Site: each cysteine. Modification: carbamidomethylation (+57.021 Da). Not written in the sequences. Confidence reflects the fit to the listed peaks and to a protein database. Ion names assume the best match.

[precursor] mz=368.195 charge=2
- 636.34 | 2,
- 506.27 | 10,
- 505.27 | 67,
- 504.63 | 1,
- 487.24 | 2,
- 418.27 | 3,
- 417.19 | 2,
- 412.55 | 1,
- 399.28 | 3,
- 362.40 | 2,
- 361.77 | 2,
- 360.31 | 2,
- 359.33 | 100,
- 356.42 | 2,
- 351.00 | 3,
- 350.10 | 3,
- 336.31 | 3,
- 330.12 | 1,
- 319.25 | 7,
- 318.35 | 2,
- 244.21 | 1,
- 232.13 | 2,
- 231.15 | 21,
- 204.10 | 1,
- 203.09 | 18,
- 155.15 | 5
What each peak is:
319.25 y3 +GSR
418.27 y4 +V
505.27 y5 +S
231.15 b2 +VM
318.35 b3 +S
399.28 b4-H2O
203.09 a2
359.33 precursor-H2O++
506.27 y5 13C
Candidates:
- VMSVGSR (prob. 99%)
Modified residues: none; Chemical formula: C29H54N10O10S; Share of listed intensity explained: 87%; Bonds covered: 3 of 6; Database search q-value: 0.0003; Measured neutral mass: 734.375 Da; Order taken from the database: V1-M2, G5-R7

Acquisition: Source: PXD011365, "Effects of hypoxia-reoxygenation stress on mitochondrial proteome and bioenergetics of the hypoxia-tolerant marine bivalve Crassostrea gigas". Species sampled: Magallana gigas. Sample conditions: material: gill mitochondria; extract: phosphoprotein-enriched mitochondrial proteins. The peptides result from digestion with trypsin. Fragment tolerance: 0.5 m/z.